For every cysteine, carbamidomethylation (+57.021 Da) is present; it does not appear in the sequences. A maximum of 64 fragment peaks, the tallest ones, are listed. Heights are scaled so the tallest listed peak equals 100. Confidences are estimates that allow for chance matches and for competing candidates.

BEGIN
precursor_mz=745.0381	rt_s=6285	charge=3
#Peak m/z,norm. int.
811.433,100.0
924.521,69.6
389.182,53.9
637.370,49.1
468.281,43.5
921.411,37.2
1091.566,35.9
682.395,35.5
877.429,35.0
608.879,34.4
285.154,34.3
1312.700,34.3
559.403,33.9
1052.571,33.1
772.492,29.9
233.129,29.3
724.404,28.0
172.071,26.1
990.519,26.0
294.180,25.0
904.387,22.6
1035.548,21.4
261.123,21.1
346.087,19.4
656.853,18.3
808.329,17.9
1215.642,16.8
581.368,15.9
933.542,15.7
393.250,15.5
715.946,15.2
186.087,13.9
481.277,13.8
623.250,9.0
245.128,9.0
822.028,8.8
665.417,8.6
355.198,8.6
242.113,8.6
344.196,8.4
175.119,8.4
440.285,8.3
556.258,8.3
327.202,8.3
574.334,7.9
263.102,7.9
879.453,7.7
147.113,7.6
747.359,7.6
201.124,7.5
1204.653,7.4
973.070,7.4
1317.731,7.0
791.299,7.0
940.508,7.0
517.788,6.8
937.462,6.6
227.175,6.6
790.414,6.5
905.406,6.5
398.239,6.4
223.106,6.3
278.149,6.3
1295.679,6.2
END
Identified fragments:
y1 +K: 147.113
y2 +F: 294.180
y3 +V: 393.250
y5 +PF: 637.370
y6 +S: 724.404
y7 +S: 811.433
y8 +I: 924.521
y9 +Q: 1052.571
y10 +Y: 1215.642
y11 +P: 1312.700
y11++: 656.853
b2 +FD: 263.102
b5 +TCV: 623.250
b7 +AN: 808.329
b8 +L: 921.411
y9-NH3: 1035.548
y9-H2O++: 517.788
y11-NH3: 1295.679
b7-NH3: 791.299
b8-NH3: 904.387
internal-AN: 186.087
internal-IS: 201.124
internal-PY-CO: 233.129
internal-PF: 245.128
internal-PY: 261.123
internal-VAN: 285.154
internal-PFV: 344.196
internal-PYQ: 389.182
internal-VANL: 398.239
First choice: FDTCVANLPYQISSPFVFK [near certain, 99%]
PTMs: only the fixed ones
Molecular formula: C105H153N23O29S
Share of listed intensity explained: 57%
Residues the ladder does not order: F1-D2, T3-V5, A6-N7, P15-F16

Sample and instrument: Taxon: Homo sapiens. Experimental condition: strain: NB4; material: cells; medium: RPMI-1640; method: label-free nanoLC-MS/MS, Q Exactive, Top10 HCD. Fragmentation used: HCD.